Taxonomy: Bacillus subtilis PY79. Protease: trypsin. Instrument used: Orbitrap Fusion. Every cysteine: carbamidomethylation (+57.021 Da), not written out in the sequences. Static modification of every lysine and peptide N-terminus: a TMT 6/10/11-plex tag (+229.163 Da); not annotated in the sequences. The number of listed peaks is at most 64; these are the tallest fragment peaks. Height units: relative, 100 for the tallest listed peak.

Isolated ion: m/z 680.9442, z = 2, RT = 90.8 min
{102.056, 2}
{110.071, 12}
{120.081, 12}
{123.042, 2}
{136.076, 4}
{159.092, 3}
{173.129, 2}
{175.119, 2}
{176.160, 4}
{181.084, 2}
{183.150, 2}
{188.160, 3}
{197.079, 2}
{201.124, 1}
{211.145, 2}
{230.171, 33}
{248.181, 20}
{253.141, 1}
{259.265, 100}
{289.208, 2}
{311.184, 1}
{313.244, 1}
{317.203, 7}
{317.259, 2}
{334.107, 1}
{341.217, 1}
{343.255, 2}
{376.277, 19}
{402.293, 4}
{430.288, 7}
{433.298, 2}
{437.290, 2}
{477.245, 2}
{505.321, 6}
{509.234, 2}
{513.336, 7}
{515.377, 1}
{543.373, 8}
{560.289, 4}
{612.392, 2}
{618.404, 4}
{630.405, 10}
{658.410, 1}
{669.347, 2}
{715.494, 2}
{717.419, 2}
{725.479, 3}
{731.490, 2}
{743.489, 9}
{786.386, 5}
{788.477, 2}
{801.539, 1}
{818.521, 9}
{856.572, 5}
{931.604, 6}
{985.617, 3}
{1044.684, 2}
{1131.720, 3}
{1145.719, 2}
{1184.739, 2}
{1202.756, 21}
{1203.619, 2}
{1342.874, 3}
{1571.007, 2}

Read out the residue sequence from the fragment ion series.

The precursor ion (m/z 680.9442, charge 2+) has a neutral mass of 1359.874 Da.

Beginning at water plus a proton (19.018), read the y ions from the C-terminus:
y1 376.277: +357.259 = K(+229.16)
y2 505.321: +129.044 = E
y3 618.404: +113.083 = L/I
y4 731.490: +113.086 = L/I
y5 818.521: +87.031 = S
y6 931.604: +113.083 = L/I
y7 1044.684: +113.080 = L/I
Whole peptide (MH+) minus the last y ion: 316.20 = S with the terminal +229.16

From a start of one proton (1.007), the b ions read from the N-terminal end:
b1 317.203: +316.196 = S with the terminal +229.16
b2 430.288: +113.085 = L/I
b3 543.373: +113.085 = L/I
b4 630.405: +87.032 = S
b5 743.489: +113.084 = L/I
b6 856.572: +113.083 = L/I
b7 985.617: +129.045 = E
From the last b ion to the whole peptide (MH+, less water): 357.25 = K(+229.16)

The matched peptide reads SLLSLIEK and has a calculated mass of 1359.874 Da. The mass differences alone cannot distinguish L from I.

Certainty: 99%
Assigned peaks: 230.171 whole tag, 376.277 y1, 630.405 b4, 743.489 b5, 818.521 y5, 543.373 b3, 430.288 b2, 317.203 b1, 505.321 y2, 931.604 y6, 856.572 b6, 618.404 y3, 402.293 a2, 985.617 b7, 725.479 b5-H2O, 731.490 y4, 1044.684 y7, 289.208 a1, 715.494 a5, 612.392 b4-H2O, 102.056 imm E, 515.377 a3